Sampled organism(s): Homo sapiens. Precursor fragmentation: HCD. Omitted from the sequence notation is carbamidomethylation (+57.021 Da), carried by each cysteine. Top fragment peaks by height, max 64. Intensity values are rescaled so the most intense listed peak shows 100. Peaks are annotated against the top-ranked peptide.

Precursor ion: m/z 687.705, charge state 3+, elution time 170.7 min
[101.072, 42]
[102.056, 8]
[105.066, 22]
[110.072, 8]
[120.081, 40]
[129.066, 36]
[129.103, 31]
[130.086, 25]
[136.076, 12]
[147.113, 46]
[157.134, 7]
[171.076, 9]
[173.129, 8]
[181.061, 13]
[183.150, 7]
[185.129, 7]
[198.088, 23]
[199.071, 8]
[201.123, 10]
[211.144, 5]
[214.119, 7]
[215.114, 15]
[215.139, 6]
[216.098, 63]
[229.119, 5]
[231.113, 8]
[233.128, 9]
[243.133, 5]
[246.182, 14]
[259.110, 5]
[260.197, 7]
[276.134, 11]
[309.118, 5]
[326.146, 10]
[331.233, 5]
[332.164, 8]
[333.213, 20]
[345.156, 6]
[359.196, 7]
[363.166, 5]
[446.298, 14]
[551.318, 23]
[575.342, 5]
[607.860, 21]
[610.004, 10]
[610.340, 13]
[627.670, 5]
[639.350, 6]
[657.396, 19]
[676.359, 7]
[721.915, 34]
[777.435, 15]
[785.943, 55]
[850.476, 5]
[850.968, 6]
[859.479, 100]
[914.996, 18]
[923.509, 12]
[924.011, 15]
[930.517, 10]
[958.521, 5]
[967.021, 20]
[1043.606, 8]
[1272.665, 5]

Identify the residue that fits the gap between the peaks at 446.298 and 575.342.
The residue matching the gap of 129.044 is glutamate (E), residue mass 129.043.

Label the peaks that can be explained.
y1 +K at 147.11, y2 +V at 246.18, y3 +S at 333.21, y4 +L at 446.30, y5 +E at 575.34, y9++ at 551.32, y10++ +I at 607.86, y11++ +V at 657.40, y12++ +E at 721.92, y13++ +Q at 785.94, y14++ +F at 859.48, y15++ +Q at 923.51, y16++ +S at 967.02, b2 +GA at 129.07, b3 +S at 216.10, y1-H2O at 129.10, y1-NH3 at 130.09, y4-NH3++ at 215.14, y13-NH3++ at 777.44, y14-H2O++ at 850.48, y14-NH3++ at 850.97, y15-NH3++ at 915.00, b3-H2O at 198.09, b4-H2O at 326.15, a2 at 101.07, LS-CO internal at 173.13, LS internal at 201.12, EV internal at 229.12, EL internal at 243.13, QF internal at 276.13, SQF-H2O internal at 345.16, SQF internal at 363.17, imm(E) at 102.06, imm(F) at 120.08, y15++ 13C at 924.01

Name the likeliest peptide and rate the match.
GASQFQEVIRQELELSVK
Match probability: 0.99

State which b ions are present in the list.
b2 and b3.

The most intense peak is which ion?
m/z 859.479, ion y14++, the last 14 residues (FQEVIRQELELSVK), charge 2+.

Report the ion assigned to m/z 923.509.
Peak m/z 923.509 -> y15++: the last 15 residues (QFQEVIRQELELSVK), charge 2+.

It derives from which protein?
UTP--glucose-1-phosphate uridylyltransferase (UGP2, Q16851), residues 16 to 33.